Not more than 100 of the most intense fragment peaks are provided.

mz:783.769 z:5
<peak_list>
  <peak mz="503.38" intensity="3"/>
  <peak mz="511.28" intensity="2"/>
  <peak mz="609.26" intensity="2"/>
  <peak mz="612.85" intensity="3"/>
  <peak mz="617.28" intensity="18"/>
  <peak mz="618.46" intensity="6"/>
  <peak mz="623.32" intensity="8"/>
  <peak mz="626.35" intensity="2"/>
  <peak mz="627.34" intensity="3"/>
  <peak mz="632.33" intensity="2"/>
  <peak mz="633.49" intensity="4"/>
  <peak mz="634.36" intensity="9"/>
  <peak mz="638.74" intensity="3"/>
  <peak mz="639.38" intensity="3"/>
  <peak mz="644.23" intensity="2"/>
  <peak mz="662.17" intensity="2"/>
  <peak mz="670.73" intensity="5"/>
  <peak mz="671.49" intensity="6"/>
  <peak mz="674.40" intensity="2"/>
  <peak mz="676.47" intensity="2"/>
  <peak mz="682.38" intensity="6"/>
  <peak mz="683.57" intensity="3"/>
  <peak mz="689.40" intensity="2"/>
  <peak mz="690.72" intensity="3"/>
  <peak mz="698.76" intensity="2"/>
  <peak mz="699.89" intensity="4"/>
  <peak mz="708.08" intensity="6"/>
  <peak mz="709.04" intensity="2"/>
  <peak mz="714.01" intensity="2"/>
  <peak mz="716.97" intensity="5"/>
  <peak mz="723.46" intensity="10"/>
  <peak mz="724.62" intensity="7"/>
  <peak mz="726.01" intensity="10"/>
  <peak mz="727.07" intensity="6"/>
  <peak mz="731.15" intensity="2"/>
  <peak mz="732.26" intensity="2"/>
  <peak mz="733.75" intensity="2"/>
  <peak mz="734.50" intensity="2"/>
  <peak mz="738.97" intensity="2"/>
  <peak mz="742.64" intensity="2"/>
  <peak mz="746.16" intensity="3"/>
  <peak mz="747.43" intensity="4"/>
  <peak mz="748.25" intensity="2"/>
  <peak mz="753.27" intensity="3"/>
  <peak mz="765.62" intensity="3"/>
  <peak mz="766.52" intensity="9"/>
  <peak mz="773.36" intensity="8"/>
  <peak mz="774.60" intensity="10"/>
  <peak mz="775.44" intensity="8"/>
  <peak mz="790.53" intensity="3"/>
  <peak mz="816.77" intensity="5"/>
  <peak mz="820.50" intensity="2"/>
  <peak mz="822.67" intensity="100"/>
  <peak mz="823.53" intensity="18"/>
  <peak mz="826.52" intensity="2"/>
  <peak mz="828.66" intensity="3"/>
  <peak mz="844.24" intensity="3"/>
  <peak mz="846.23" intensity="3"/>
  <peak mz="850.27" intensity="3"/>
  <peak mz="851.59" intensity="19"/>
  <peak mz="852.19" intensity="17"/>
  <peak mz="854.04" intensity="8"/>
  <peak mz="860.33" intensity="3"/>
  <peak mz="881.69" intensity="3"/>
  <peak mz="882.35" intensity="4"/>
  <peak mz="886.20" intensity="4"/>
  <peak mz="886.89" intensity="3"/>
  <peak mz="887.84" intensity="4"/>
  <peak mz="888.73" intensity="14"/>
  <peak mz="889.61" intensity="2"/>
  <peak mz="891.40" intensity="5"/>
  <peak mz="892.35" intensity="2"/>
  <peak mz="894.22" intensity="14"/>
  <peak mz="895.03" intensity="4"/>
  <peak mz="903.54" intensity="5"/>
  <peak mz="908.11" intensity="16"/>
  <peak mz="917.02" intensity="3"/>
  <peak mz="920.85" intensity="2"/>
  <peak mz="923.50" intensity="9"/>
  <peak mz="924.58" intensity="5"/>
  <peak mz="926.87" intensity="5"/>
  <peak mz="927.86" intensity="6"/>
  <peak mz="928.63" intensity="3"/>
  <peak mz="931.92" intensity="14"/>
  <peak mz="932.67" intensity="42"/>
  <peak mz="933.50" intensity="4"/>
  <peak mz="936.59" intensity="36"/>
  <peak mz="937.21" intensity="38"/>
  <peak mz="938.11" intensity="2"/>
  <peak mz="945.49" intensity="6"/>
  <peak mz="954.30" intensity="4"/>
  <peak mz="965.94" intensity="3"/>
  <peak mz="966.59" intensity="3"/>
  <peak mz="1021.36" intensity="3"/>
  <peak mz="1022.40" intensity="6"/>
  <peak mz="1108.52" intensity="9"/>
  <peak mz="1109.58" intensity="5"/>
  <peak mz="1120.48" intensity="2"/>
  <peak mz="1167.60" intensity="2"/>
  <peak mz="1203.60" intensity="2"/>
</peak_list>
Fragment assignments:
y5	632.33
y6 +D	747.43
y11	1203.60
y24+++	851.59
y25+++ +Q	894.22
y26+++ +D	932.67
b9	1021.36
b10 +V	1120.48
b13++ +DQS	726.01
b14++ +P	774.60
y23+++ or b15++	822.67
y6 isotope	748.25
Sequence: TADSEEKMEVDQSPPEAGDNKVEKPSQGALDQTVER
Conf.: 99%
Could also be: none close
Chemical formula: C160H260N46O66S
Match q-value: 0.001
Protein's organism: Magallana gigas
Observed mass: 3913.809 Da

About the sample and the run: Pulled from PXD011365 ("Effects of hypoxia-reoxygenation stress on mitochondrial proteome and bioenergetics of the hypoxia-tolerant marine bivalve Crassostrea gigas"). Sampled organism(s): Magallana gigas. The sample: material: gill mitochondria; extract: phosphoprotein-enriched mitochondrial proteins. Protease: trypsin. Method used for fragmentation: CID. Fragments were measured at unit resolution, so match them within 0.5 m/z.